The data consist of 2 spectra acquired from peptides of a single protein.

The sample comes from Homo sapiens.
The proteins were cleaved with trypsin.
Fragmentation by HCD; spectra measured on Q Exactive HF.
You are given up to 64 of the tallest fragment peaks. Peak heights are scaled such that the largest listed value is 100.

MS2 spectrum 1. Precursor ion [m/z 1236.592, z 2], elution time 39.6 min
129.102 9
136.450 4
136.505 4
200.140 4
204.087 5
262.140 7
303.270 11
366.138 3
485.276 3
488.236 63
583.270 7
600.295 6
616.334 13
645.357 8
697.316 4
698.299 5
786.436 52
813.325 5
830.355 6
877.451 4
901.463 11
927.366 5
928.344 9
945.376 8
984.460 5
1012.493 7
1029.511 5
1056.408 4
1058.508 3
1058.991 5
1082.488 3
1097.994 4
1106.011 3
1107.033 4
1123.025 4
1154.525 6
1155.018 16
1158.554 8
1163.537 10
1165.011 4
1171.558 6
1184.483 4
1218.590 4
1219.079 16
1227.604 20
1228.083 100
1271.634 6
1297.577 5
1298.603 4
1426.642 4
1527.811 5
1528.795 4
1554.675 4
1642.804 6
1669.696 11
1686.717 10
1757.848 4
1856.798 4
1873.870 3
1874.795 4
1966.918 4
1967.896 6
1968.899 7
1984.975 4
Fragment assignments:
262.140,y2
488.236,y4
616.334,y5
786.436,y7
901.463,y8
1029.511,y9
1158.554,y10
1271.634,y11
1527.811,y13
1642.804,y14
1757.848,y15
1058.508,y18++
1123.025,y19++
485.276,b4
600.295,b5
830.355,b7
945.376,b8
1686.717,b14
1984.975,b17
1106.011,b19++
1163.537,b20++
129.102,y1-H2O
1012.493,y9-NH3
583.270,b5-NH3
697.316,b6-H2O
698.299,b6-NH3
813.325,b7-NH3
927.366,b8-H2O
928.344,b8-NH3
1056.408,b9-NH3
1184.483,b10-NH3
1297.577,b11-NH3
1426.642,b12-NH3
1554.675,b13-NH3
1669.696,b14-NH3
1966.918,b17-H2O
1967.896,b17-NH3
984.460,b17-NH3++
1154.525,b20-H2O++
1155.018,b20-NH3++
200.140,a2
1227.604,p-H2O++
1228.083,p-NH3++
1968.899,b17-NH3 M+1
Best hit: QVEKN[+0.9840]DDDQKIEQDGIKPEDK
ID confidence: 95%

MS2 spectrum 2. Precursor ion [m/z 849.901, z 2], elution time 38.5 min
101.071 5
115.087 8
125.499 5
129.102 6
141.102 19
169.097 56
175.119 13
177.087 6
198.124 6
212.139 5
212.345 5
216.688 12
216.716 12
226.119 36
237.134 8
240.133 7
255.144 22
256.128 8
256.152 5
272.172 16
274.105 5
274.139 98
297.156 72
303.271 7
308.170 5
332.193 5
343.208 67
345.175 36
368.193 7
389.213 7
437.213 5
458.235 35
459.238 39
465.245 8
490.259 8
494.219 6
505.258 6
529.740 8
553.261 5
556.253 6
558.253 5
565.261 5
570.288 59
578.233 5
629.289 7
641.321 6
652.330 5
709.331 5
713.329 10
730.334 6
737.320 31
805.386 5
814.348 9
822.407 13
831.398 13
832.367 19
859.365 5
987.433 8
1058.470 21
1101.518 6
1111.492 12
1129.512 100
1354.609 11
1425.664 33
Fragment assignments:
177.087,y2
274.139,y3
345.175,y4
570.288,y6
641.321,y7
558.253,b6
629.289,b7
730.334,b8
859.365,b9
987.433,b10
494.219,b10++
1058.470,b11
529.740,b11++
1129.512,b12
565.261,b12++
1354.609,b14
1425.664,b15
713.329,b15++
256.128,y3-H2O
553.261,y6-NH3
822.407,y9-H2O
169.097,b2-NH3
297.156,b3-H2O
1111.492,b12-H2O
556.253,b12-H2O++
1101.518,a12
198.124,PQ-CO internal
226.119,PQ internal
240.133,AAP internal
368.193,QAAP internal
465.245,PQAPA internal
101.071,Q immonium
Best hit: KGEGDAATEQAAPQAPAS
ID confidence: 99%

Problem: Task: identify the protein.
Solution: Neuromodulin (GAP43, P17677).

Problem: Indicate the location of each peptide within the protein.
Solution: QVEKNDDDQKIEQDGIKPEDK (10-30), KGEGDAATEQAAPQAPAS (113-130).

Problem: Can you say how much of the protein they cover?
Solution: Together they cover 39 out of 238 residues (16%).